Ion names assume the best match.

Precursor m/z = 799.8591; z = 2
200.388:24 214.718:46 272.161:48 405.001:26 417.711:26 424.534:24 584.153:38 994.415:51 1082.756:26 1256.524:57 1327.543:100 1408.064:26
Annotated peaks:
* 994.415 = y(8)
* 1256.524 = y(10) +DF
* 1327.543 = y(11) +A
* 272.161 = b(2) +TK[+42.0106]
Peptide matches:
  TK[+42.0106]ADFFEDENGQR	fairly high, 90%
Chemical formula: C68H99N19O26
Monoisotopic mass: 1597.7009 Da
Intensity explained: 52%
Bonds covered: 3 of 12
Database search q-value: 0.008
Measured neutral mass: 1597.704 Da
Order not shown by the fragments: T1-K2, D4-F5, F6-R13

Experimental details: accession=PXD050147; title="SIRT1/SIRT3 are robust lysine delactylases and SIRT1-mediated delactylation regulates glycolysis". The origin of the sample is Homo sapiens. The peptides result from digestion with trypsin. For these measurements the instrument was Q Exactive HF and fragmentation was done by HCD.